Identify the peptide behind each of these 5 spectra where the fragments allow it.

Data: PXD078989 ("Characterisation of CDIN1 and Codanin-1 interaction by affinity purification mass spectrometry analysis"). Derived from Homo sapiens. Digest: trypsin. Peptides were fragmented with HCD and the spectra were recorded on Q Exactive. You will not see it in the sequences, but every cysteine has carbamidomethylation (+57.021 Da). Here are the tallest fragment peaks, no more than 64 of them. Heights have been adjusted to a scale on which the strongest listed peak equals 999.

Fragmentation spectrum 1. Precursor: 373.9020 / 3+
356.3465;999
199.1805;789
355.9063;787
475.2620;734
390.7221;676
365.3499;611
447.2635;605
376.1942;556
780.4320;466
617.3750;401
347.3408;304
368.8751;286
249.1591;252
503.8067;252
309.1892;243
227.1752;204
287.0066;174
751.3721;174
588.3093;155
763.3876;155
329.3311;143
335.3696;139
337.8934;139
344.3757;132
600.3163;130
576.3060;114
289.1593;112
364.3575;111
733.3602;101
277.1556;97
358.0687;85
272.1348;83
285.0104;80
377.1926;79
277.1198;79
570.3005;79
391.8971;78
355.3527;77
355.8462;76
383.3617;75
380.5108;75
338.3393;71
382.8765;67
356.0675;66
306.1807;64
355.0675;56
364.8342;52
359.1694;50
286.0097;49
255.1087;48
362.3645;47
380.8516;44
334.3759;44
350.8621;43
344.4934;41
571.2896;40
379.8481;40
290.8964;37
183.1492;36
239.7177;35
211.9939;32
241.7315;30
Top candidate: LLIYKISNR (confidence 99%)
Interpreted peaks:
a2 199.1805
b2 227.1752
y2-NH3 272.1348
y2 289.1593
y5++ 309.1892
y3-NH3 359.1694
y3 376.1942
y6++ 390.7221
y7++ 447.2635
y8++ 503.8067
y5 617.3750
y6 780.4320

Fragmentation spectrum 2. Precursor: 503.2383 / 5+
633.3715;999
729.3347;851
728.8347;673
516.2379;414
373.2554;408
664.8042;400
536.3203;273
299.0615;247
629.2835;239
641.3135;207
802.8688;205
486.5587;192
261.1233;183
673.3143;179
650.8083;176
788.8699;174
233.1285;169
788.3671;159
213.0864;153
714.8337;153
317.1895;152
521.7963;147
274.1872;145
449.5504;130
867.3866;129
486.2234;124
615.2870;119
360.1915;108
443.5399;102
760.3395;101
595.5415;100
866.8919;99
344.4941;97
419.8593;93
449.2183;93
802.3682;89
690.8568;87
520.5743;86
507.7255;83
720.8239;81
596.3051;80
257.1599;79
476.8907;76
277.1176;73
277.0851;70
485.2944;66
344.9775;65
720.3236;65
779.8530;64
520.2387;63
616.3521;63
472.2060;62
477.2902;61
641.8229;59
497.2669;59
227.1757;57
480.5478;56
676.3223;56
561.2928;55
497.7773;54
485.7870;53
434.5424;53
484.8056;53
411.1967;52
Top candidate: ACREKDRDPEAQFEM[Oxidation]PYVVR (confidence 99%)
Interpreted peaks:
internal-DP 213.0864
internal-PY-CO 233.1285
y2-NH3 257.1599
internal-PY 261.1233
y2 274.1872
internal-EM[Oxidation] 277.0851
internal-FE 277.1176
y5++ 317.1895
b8+++ 344.4941
internal-PYV 360.1915
y3 373.2554
b10+++ 419.8593
b11+++ 443.5399
b12+++ 486.2234
b12+++ isotope 486.5587
b8-NH3++ 507.7255
b8++ 516.2379
y4 536.3203
b10++ 629.2835
y5 633.3715
b11++ 664.8042
b12-NH3++ 720.3236
b12-NH3++ isotope 720.8239
b12++ 728.8347
b12++ isotope 729.3347
b6 760.3395
b13++ 802.3682
b14++ 866.8919
b14++ isotope 867.3866

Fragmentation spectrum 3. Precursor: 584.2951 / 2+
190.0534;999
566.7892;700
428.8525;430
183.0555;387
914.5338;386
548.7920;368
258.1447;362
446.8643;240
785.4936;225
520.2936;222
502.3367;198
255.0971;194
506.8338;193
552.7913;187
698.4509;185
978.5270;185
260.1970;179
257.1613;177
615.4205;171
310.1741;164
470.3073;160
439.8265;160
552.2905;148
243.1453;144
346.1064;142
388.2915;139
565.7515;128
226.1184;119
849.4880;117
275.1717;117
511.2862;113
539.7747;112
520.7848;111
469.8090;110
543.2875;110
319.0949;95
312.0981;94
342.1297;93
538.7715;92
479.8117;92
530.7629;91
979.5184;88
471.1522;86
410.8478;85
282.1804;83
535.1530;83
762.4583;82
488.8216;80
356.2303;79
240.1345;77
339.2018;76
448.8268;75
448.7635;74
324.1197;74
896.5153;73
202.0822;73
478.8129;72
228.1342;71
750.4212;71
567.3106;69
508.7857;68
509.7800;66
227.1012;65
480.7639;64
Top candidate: [Acetyl]-M[Oxidation]ESM[Oxidation]LNKLK (confidence 99%)
Interpreted peaks:
b1 190.0534
b2-CH4SO 255.0971
y2 260.1970
b2 319.0949
b3-CH4SO 342.1297
internal-LNK 356.2303
y3 388.2915
y8-H2O++ 480.7639
y4 502.3367
b4-H2O 535.1530
precursor-CH4SO++ 552.2905
precursor-CH4SO++ isotope 552.7913
y5 615.4205
y6 762.4583
y7-CH4SO 785.4936
y7 849.4880
y8-CH4SO 914.5338
y8 978.5270

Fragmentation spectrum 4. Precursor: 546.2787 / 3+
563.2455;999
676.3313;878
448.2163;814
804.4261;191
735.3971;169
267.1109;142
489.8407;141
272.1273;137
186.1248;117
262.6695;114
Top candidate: STM[Oxidation]DKLEREKMPR (confidence 25%); or STMDKLEREKM[Oxidation]PR (confidence 20%)
Interpreted peaks (best match): no ion series assigned

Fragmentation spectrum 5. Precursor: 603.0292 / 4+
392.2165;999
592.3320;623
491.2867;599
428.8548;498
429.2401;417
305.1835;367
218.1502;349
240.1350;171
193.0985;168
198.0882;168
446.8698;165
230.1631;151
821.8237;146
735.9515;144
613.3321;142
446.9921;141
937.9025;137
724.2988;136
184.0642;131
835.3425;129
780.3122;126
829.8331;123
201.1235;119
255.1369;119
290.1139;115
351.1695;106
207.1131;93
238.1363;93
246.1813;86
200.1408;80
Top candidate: not identified